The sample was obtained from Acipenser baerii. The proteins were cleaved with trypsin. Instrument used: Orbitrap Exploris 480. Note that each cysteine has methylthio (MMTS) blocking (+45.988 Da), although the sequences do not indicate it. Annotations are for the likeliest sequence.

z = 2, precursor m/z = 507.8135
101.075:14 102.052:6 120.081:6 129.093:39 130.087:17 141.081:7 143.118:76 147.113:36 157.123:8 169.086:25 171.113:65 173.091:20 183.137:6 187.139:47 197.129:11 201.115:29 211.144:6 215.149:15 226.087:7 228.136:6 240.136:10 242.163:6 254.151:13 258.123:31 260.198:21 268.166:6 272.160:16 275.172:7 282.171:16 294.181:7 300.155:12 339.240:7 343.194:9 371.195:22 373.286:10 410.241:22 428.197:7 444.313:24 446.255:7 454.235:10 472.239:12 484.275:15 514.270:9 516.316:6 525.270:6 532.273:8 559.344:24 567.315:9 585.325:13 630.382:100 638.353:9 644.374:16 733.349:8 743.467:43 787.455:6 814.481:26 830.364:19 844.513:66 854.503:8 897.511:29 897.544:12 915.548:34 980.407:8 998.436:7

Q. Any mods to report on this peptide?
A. No, there is none to report.

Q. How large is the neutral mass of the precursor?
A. Result 1013.612 Da; calc: (m/z − 1.00728) × 2.

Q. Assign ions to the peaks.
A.
ion	m/z
y1-NH3	130.087
a2	143.118
y1	147.113
b2	171.113
internal AT	173.091
b3-H2O	254.151
y2	260.198
b3	272.160
internal LAD	300.155
internal LADA	371.195
y4	444.313
y5	559.344
y6	630.382
y7	743.467
y8	844.513
y9-H2O	897.544
y9	915.548

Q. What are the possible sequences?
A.
1. VATLADALLK - high